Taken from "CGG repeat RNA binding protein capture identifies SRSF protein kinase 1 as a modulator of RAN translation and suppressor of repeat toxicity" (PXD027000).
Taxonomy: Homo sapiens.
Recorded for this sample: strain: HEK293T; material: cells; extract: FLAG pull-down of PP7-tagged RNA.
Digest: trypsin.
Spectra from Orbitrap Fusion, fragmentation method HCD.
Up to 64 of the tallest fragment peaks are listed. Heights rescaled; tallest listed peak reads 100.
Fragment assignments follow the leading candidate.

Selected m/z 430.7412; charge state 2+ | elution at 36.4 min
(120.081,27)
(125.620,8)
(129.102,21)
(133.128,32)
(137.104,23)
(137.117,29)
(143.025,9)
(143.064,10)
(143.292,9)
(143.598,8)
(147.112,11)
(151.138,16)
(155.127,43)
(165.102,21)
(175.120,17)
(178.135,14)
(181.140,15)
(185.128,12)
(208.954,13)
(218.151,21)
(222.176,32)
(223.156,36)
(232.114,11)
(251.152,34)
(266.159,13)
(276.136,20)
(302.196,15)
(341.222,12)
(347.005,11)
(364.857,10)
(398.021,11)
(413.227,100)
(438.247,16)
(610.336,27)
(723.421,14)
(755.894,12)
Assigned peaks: 151.14: y1 +K[+4.0251] | 222.18: y2 +A | 438.25: y4 +SE | 610.34: y6 +TA | 723.42: y7 +L | 251.15: b2 +HL | 133.13: y1-H2O | 223.16: a2
Hits:
  HLTASEAK[+4.0251], confident, 99%
PTMs: a SILAC label on K8
Molecular formula: C36H57[2H]4N11O13
Precursor error: -2.7 ppm
Bond coverage: 5 of 7
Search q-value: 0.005
Protein's organism: Homo sapiens